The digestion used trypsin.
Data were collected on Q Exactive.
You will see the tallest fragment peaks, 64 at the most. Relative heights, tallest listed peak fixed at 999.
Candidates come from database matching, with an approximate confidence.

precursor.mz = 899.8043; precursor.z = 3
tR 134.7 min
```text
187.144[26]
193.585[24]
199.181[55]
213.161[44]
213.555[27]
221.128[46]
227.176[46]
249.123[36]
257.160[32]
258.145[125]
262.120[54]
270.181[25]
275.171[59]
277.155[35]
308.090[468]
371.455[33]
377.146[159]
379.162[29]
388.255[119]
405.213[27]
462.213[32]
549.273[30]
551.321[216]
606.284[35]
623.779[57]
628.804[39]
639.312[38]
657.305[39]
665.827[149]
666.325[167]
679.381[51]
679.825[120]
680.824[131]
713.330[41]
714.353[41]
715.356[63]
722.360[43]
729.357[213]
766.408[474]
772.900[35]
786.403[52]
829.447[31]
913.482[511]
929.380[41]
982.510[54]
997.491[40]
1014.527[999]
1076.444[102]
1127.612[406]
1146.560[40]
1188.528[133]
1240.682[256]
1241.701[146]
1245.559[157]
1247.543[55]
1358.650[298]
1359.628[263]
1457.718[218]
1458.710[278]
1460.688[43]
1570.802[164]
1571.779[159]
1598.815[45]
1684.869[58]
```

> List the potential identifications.
FNDVGEEHFIGLVLITFSQYLQK 99%

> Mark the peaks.
199.181 → int(LI-CO)
213.161 → int(LV)
221.128 → int(TF-CO)
227.176 → int(LI)
249.123 → int(TF)
257.160 → y2-H2O
258.145 → y2-NH3
262.120 → b2
270.181 → int(GLV)
275.171 → y2
277.155 → int(YL)
377.146 → b3
379.162 → int(SQY)
388.255 → y3
405.213 → int(QYL)
551.321 → y4
679.381 → y5
679.825 → b12++
729.357 → b13++
766.408 → y6
913.482 → y7
997.491 → y8-NH3
1014.527 → y8
1127.612 → y9
1146.560 → b20-H2O++
1188.528 → b10
1240.682 → y10
1245.559 → b11
1358.650 → b12
1457.718 → b13
1458.710 → b13 isotope
1570.802 → b14

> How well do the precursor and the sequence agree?
The m/z calculates to 899.8023, so the error is +2.2 ppm.